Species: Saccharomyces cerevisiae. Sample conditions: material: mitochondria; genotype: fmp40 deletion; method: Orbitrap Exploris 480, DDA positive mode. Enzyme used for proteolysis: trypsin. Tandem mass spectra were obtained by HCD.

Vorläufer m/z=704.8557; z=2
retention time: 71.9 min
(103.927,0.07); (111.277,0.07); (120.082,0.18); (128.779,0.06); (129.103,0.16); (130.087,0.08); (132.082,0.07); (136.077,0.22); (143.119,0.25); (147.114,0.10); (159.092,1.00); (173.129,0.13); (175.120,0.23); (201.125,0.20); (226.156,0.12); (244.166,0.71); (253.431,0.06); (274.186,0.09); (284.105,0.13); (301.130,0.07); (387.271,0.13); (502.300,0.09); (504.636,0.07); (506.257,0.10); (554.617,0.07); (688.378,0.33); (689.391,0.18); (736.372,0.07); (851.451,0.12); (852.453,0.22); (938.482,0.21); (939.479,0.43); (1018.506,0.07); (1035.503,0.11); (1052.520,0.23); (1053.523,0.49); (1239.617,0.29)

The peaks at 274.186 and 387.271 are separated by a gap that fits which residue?
With a residue mass of 113.084, leucine or isoleucine (L/I) matches the gap of 113.085.

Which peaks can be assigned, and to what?
- y1 +R, 175.120
- y2 +V, 274.186
- y3 +I, 387.271
- y4 +D, 502.300
- y5 +W, 688.378
- y6 +Y, 851.451
- y7 +S, 938.482
- y8 +N, 1052.520
- y8-NH3, 1035.503
- a2, 143.119
- int(WN), 301.130
- imm Y, 136.077
- imm W, 159.092

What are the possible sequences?
  VAWNSYWDIVR (confidence 0.99)

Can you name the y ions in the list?
y1, y2, y3, y4, y5, y6, y7 and y8.

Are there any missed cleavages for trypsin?
No site was missed.

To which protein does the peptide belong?
Cardiolipin synthase (CMP-forming) (CRD1, Q07560), residues 188 to 198.